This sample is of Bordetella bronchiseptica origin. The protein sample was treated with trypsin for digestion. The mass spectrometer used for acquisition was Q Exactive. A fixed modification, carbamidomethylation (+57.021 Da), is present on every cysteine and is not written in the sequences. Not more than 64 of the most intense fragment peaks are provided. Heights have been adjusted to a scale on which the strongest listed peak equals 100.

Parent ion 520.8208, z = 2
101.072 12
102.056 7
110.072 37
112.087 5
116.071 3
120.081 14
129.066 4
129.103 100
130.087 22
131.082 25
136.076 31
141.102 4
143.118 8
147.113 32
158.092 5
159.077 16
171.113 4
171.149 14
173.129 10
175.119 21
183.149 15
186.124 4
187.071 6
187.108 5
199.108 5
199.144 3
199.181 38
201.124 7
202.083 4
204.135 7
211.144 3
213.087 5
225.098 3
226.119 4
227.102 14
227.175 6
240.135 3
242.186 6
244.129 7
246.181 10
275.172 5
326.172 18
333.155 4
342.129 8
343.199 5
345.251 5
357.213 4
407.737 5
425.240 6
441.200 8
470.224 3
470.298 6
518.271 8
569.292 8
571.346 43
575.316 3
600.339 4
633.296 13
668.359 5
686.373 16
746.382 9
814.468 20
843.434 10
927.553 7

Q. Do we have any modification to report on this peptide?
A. The answer is no.

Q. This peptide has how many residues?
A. The peptide has 9 residues.

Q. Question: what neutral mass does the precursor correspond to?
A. From (m/z − 1.00728) × 2 we get 1039.627 Da.

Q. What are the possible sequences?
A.
1. ILKDPEVVK (confidence 0.99)

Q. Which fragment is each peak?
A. 102.06 [imm E], 129.10 [y1-H2O], 130.09 [y1-NH3], 147.11 [y1], 199.18 [a2], 227.18 [b2], 246.18 [y2], 275.17 [b5-H2O++], 326.17 [internal-PEV], 342.13 [internal-DPE], 345.25 [y3], 357.21 [internal-LKD], 407.74 [y7++], 425.24 [internal-PEVV], 441.20 [internal-DPEV], 470.22 [internal-KDPE], 470.30 [b4], 571.35 [y5], 668.36 [y6-H2O], 686.37 [y6], 814.47 [y7], 927.55 [y8]

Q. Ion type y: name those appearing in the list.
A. y1, y2, y3, y5, y6, y7 and y8.

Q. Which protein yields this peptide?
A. Tripartite tricarboxylate transporter family receptor (L490_4666, A0ABR4RK16), residues 279 to 287.

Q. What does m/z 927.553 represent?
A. The ion at m/z 927.553 is y8, corresponding to the last 8 residues (LKDPEVVK), charge 1+.